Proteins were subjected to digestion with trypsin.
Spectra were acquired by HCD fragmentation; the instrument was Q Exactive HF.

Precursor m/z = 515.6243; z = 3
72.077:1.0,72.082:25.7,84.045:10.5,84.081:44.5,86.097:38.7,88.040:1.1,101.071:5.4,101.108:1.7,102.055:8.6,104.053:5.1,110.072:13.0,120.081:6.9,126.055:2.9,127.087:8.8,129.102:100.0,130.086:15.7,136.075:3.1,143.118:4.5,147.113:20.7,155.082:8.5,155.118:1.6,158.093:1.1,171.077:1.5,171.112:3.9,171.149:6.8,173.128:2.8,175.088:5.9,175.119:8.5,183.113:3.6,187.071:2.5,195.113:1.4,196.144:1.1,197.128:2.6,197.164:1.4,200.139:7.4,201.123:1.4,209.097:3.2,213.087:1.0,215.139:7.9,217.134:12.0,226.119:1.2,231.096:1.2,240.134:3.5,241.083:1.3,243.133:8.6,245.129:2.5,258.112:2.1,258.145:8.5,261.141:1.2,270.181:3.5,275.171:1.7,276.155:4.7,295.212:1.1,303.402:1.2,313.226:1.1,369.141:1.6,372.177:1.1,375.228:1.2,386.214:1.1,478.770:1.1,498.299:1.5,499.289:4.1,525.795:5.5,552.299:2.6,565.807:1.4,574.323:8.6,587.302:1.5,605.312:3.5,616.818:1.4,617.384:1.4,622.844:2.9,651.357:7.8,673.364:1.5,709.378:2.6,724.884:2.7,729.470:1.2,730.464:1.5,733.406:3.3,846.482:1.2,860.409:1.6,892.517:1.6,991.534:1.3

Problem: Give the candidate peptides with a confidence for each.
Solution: AKLEEQLKETVEK
Posterior probability: 99%

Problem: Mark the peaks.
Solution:
147.113	y1
276.155	y2
375.228	y3
605.312	y5
733.406	y6
846.482	y7
552.299	y9²⁺
616.818	y10²⁺
673.364	y11²⁺
200.139	b2
313.226	b3
129.102	y1-H2O
130.086	y1-NH3
258.145	y2-H2O
587.302	y5-H2O
478.770	y8-H2O²⁺
183.113	b2-NH3
295.212	b3-H2O
372.177	int LEE
499.289	int EQLK
72.082	imm V
84.045	imm E-H2O
84.081	imm K-NH3
86.097	imm L/I
101.071	imm Q
101.108	imm K
102.055	imm E